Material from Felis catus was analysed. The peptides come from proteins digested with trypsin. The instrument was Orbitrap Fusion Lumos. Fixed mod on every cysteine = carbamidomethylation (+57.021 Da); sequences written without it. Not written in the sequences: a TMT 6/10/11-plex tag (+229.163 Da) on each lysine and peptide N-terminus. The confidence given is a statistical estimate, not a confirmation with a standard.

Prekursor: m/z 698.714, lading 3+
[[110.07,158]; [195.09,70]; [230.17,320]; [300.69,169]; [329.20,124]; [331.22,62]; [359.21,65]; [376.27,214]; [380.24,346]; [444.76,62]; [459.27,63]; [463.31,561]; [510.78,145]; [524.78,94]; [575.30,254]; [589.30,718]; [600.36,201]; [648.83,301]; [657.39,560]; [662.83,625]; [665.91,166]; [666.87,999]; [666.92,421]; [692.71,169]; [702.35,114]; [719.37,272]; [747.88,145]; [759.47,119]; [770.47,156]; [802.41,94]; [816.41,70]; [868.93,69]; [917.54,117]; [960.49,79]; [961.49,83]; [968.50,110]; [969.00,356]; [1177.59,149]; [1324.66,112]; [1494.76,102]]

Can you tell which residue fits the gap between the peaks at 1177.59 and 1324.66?
Spacing 147.07 -> phenylalanine (F), residue mass 147.07.

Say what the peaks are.
376.27 (y1), 463.31 (y2), 600.36 (y3), 300.69 (y3²⁺), 657.39 (y4), 329.20 (y4²⁺), 770.47 (y5), 917.54 (y6), 459.27 (y6²⁺), 759.47 (b3), 380.24 (b3²⁺), 444.76 (b4²⁺), 524.78 (b5²⁺), 1177.59 (b6), 589.30 (b6²⁺), 1324.66 (b7), 662.83 (b7²⁺), 719.37 (b8²⁺), 1494.76 (b9), 747.88 (b9²⁺), 816.41 (b10²⁺), 692.71 (precursor-H2O³⁺), 195.09 (GH internal), 110.07 (imm(H)), 230.17 (whole tag)

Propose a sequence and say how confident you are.
KGDECEFLGHSK
P(correct): 99%
Could also be: -

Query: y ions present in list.
y1, y2, y3, y4, y5 and y6.

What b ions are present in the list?
b3, b4, b5, b6, b7, b8, b9 and b10.